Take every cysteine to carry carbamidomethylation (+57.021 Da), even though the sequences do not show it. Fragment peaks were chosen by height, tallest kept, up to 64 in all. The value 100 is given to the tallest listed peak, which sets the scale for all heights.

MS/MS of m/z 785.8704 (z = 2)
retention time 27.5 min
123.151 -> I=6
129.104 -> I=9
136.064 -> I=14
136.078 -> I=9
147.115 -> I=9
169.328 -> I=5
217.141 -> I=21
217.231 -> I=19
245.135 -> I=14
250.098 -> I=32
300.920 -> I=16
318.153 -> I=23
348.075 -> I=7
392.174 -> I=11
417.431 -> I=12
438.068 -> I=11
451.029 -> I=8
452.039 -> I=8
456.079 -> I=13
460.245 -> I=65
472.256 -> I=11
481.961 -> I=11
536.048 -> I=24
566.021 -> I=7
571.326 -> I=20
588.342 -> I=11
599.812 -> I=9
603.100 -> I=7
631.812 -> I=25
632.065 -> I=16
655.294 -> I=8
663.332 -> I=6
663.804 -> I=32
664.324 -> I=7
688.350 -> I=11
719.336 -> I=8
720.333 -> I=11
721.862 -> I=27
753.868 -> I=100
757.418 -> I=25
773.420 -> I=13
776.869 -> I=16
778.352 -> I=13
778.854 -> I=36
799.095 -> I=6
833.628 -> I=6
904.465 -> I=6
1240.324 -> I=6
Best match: MLM(ox)M(ox)QMGQKPSEK (prob. 0.95)
Modified residues: oxidation on M3 and oxidation on M4
Error: +15.2 ppm
Intensity explained: 40%
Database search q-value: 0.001
Measured neutral mass: 1569.726 Da
Labelled peaks: [(147.115, "y1"), (460.245, "y4"), (588.342, "y5"), (773.420, "y7"), (904.465, "y8"), (663.804, "y11++"), (245.135, "b2"), (392.174, "b3"), (129.104, "y1-H2O"), (655.294, "y11-NH3++"), (217.141, "a2"), (753.868, "p-CH4SO++"), (776.869, "p-H2O++")]

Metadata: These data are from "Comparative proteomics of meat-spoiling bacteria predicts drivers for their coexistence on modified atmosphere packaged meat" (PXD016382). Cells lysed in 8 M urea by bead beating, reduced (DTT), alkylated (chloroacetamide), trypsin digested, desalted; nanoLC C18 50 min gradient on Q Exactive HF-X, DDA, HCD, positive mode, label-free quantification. Sample details: material: bacterial cells; medium: meat simulation medium; time: exponential growth phase. Cleavage enzyme: trypsin. Fragmentation: HCD; instrument: Q Exactive HF-X.